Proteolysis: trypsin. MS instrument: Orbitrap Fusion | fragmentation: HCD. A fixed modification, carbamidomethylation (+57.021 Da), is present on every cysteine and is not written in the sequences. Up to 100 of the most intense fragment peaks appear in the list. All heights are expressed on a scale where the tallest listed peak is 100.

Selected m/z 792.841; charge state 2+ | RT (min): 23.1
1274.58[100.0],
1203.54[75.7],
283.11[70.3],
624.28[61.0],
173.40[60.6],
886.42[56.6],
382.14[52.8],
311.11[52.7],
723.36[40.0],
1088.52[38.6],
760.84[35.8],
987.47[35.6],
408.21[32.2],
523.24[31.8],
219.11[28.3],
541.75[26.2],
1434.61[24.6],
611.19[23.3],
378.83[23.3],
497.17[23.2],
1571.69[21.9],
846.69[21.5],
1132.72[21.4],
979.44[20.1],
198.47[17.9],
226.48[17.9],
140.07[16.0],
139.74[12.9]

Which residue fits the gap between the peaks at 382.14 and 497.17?
Here the gap is 115.03, a match for aspartate (D) with its residue mass of 115.03.

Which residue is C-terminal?
Lysine, i.e. K.

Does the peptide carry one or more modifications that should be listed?
Yes, it carries oxidation on M1 and deamidation on N10.

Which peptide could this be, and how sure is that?
#1 M(ox)YADTTYVTN(deam)SSSK (almost certain, 98%)

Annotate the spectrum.
y4 408.21, y5 +N(deam) 523.24, y6 +T 624.28, y7 +V 723.36, y8 +Y 886.42, y9 +T 987.47, y10 +T 1088.52, y11 +D 1203.54, y12 +A 1274.58, b2 +M(ox)Y 311.11, b3 +A 382.14, b4 +D 497.17, a2 283.11, precursor-CH4SO(2+) 760.84